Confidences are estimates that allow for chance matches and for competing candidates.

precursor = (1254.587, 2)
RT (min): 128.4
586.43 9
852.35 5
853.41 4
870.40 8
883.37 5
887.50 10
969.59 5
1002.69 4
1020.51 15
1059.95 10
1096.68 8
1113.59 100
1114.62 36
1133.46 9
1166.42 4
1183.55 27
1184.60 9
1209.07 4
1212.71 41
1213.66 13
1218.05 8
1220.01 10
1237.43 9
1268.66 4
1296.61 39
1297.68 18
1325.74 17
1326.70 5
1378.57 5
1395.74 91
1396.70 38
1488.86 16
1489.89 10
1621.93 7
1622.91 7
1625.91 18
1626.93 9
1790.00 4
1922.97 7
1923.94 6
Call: (cam)-WFNTNYHYIVPEWDNVEPK - moderate
Measured neutral mass: 2507.159 Da
Labelled peaks: 586.43 = y5 | 870.40 = y7-NH3 | 883.37 = b6 | 887.50 = y7 | 1002.69 = y16²⁺ | 1020.51 = b7 | 1096.68 = y9-NH3 | 1113.59 = y9 | 1114.62 = y9 isotope | 1133.46 = y18²⁺ or b17²⁺ | 1166.42 = b8-NH3 | 1183.55 = b8 | 1184.60 = b8 isotope | 1212.71 = y10 | 1213.66 = y10 isotope | 1268.66 = a9 | 1296.61 = b9 | 1297.68 = b9 isotope | 1325.74 = y11 | 1326.70 = y11 isotope | 1378.57 = b10-NH3 | 1395.74 = b10 | 1396.70 = b10 isotope | 1488.86 = y12 | 1489.89 = y12 isotope | 1621.93 = b12 | 1622.91 = b12 isotope | 1625.91 = y13 | 1626.93 = y13 isotope | 1790.00 = b13-H2O | 1922.97 = b14 | 1923.94 = b14 isotope

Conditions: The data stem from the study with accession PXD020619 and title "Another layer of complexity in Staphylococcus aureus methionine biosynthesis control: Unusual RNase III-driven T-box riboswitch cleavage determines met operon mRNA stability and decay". The sample was obtained from Staphylococcus aureus subsp. aureus str. Newman. Digestion enzyme: trypsin. Tandem mass spectra were obtained by CID. Expect fragment mass errors of up to 0.5 m/z.